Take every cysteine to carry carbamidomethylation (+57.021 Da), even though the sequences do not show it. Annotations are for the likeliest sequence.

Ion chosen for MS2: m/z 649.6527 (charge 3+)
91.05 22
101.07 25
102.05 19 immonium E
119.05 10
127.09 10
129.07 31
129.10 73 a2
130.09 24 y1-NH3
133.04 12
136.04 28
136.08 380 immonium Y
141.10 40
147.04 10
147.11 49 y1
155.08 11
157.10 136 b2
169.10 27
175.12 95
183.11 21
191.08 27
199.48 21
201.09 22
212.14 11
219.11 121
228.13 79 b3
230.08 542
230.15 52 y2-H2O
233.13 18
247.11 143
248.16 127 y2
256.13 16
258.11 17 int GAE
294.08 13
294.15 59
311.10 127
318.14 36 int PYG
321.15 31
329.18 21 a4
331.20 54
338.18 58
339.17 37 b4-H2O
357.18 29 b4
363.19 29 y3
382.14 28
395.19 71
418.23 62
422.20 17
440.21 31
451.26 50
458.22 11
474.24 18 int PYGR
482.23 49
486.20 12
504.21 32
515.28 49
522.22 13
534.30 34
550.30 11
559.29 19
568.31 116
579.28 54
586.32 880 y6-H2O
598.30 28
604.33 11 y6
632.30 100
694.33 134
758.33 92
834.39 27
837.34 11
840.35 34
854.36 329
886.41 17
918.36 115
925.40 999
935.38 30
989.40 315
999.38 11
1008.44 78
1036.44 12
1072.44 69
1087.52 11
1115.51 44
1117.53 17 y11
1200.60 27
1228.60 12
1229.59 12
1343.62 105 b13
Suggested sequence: VGAEPYGRPGEETGAIDTK (secure, 99%)
Theoretical neutral mass: 1945.9381 Da; Precursor mass error: -1.0 ppm; Matched intensity: 31%; Protein: Striatin, putative (A0A3Q0KRZ7); Protein positions: 15-33; Species: Schistosoma mansoni; Observed mass: 1945.936 Da; Residues whose order the peaks leave open: V1-G2, P5-R8, P9-T13, G14-I16

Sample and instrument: Source organism: Schistosoma mansoni. Experimental condition: material: esophageal fragment of adult worm; time: adult, 45 days after mouse infection. Digestion was done with trypsin. Spectra were acquired on Q Exactive HF.